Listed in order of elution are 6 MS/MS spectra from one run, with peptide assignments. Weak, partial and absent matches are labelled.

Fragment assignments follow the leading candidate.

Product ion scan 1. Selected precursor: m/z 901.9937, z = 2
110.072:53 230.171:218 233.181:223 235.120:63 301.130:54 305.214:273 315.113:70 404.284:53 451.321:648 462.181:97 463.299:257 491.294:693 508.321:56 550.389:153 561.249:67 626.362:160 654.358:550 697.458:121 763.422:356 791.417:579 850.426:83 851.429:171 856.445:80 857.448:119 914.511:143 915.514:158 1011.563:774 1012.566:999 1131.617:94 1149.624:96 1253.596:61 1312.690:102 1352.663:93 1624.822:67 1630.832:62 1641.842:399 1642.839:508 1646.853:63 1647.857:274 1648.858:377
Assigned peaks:
- y_1 +K[TMTpro], 451.32
- y_2 +V, 550.39
- y_3 +F, 697.46
- y_5 +GC[Carbamidomethyl], 914.51
- y_6 +P, 1011.56
- b_1 +[TMTpro]-W, 491.29
- b_2 +Y, 654.36
- b_3 +H, 791.42
- a_1, 463.30
- a_2, 626.36
- a_3, 763.42
- int. HP, 235.12
- int. YH, 301.13
- int. PGC[Carbamidomethyl], 315.11
- int. PGC[Carbamidomethyl]F, 462.18
- int. PGC[Carbamidomethyl]FV, 561.25
- imm H, 110.07
- intact tag, 305.21
- y_5 isotope, 915.51
- y_6 isotope, 1012.57
Putative peptide: [TMTpro]-WYHPGC[Carbamidomethyl]FVK[TMTpro] selected as M+1
Probability correct: 99%

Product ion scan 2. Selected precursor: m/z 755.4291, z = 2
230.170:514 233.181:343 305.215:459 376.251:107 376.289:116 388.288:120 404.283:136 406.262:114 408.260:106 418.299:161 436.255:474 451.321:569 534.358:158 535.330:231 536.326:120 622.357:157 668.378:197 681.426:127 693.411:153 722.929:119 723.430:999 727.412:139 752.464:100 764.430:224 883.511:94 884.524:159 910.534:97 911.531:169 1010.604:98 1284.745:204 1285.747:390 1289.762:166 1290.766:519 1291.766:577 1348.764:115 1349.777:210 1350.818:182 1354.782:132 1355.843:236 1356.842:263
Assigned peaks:
- y_1 +K[TMTpro], 451.32
- b_1 +[TMTpro]-M, 436.26
- b_2 +V, 535.33
- b_3 +S, 622.36
- b_5 +AA, 764.43
- y_2-64, 534.36
- y_3-64, 681.43
- y_3-18, 727.41
- y_4-64, 752.46
- y_6-64, 910.53
- a_1, 408.26
- parent-64^2, 722.93
- intact tag, 305.22
- parent-64^2 isotope, 723.43
- y_6-64 isotope, 911.53
Putative peptide: [TMTpro]-MVSAAFM[Oxidation]K[TMTpro] selected as M+1
Probability correct: 99%

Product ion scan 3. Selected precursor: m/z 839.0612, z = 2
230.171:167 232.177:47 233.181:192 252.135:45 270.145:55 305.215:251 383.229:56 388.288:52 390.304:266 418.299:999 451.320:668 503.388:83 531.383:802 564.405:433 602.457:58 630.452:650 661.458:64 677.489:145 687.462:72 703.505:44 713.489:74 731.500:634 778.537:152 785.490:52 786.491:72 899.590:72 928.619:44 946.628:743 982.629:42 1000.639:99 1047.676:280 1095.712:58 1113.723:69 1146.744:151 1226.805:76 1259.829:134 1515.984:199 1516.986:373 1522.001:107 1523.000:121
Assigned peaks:
- y_1 +K[TMTpro], 451.32
- y_2 +L, 564.41
- y_3 +I, 677.49
- y_4 +T, 778.54
- y_6 +PA, 946.63
- y_7 +T, 1047.68
- y_8 +V, 1146.74
- y_9 +I, 1259.83
- b_1 +[TMTpro]-L, 418.30
- b_2 +I, 531.38
- b_3 +V, 630.45
- b_4 +T, 731.50
- b_6 +PA, 899.59
- b_7 +T, 1000.64
- b_8 +I, 1113.72
- b_9 +L, 1226.81
- y_6-18, 928.62
- b_4-18, 713.49
- b_7-18, 982.63
- b_8-18, 1095.71
- a_1, 390.30
- a_2, 503.39
- a_3, 602.46
- a_4, 703.51
- int. TPA-18, 252.14
- int. TPA, 270.15
- int. PATI, 383.23
- intact tag, 305.22
Putative peptide: [TMTpro]-LIVTPATILK[TMTpro]
Probability correct: 99%

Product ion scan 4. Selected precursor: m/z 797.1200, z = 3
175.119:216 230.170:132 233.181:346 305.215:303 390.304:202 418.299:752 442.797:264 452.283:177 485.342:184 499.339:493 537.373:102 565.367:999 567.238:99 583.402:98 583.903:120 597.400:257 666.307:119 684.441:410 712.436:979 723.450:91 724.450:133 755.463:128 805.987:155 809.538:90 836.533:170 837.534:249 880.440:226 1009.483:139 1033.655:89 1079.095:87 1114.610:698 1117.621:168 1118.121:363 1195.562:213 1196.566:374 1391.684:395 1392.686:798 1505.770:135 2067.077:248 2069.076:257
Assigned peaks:
- y_1 +R, 175.12
- y_4 +C[Carbamidomethyl]TM, 567.24
- y_5 +V, 666.31
- y_7 +TI, 880.44
- y_8 +E, 1009.48
- y_9 +W, 1195.56
- y_11 +PV, 1391.68
- b_1 +[TMTpro]-F, 452.28
- b_2^2 +K[TMTpro], 442.80
- b_3^2 +L, 499.34
- b_5^2 +PV, 597.40
- intact tag, 305.22
- y_9 isotope, 1196.57
- y_11 isotope, 1392.69
Putative peptide: [TMTpro]-FK[TMTpro]LPVWETIVC[Carbamidomethyl]TMR selected as M+1
Probability correct: 99%

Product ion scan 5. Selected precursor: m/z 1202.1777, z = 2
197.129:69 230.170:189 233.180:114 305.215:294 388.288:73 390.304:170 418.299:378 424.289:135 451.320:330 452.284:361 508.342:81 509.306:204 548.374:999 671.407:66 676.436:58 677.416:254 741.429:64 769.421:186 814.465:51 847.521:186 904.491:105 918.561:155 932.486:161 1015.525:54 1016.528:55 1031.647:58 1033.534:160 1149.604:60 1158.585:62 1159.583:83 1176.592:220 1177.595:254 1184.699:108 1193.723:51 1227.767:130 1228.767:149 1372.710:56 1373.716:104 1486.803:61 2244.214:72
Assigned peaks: no assignments
Putative peptide: not identified

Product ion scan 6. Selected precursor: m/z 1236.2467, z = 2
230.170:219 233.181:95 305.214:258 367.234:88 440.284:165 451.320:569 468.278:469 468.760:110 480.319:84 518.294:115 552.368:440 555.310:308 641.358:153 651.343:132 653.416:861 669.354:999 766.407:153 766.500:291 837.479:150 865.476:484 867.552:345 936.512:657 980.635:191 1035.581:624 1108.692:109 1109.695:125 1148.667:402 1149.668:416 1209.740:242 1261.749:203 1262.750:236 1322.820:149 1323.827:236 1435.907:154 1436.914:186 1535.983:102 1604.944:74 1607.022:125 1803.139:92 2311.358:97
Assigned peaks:
- y_1 +K[TMTpro], 451.32
- y_2 +T, 552.37
- y_3 +T, 653.42
- y_4 +I, 766.50
- y_5 +T, 867.55
- y_6 +L, 980.64
- y_7 +Q, 1108.69
- y_8 +T, 1209.74
- y_9 +I, 1322.82
- y_10 +I, 1435.91
- b_1 +[TMTpro]-Y, 468.28
- b_2 +S, 555.31
- b_3 +N, 669.35
- b_4 +P, 766.41
- b_5 +V, 865.48
- b_6 +A, 936.51
- b_7 +V, 1035.58
- b_8 +I, 1148.67
- b_9 +I, 1261.75
- b_3-18, 651.34
- a_1, 440.28
- a_3, 641.36
- a_5, 837.48
- int. PVAV, 367.23
- int. PVAVI, 480.32
- intact tag, 305.21
- y_7 isotope, 1109.70
- b_8 isotope, 1149.67
- b_9 isotope, 1262.75
- y_9 isotope, 1323.83
- y_10 isotope, 1436.91
Putative peptide: [TMTpro]-YSNPVAVIITQLTITTK[TMTpro] selected as M+1
Probability correct: 99%

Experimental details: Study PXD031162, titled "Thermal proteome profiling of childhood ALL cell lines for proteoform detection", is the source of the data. Sample source (organism): Homo sapiens. Cells heated 3 min at 8 temperatures (41–63 °C), freeze-thaw lysis, soluble fraction digested with Lys-C/trypsin, TMTpro 16-plex labeled (two cell lines per set), HiRIEF fractionation (pI 3-10), nanoLC C18 on Q Exactive HF, DDA top5 HCD. Protease for the digest: trypsin. Instrument used: Q Exactive HF. Fragmentation used: HCD.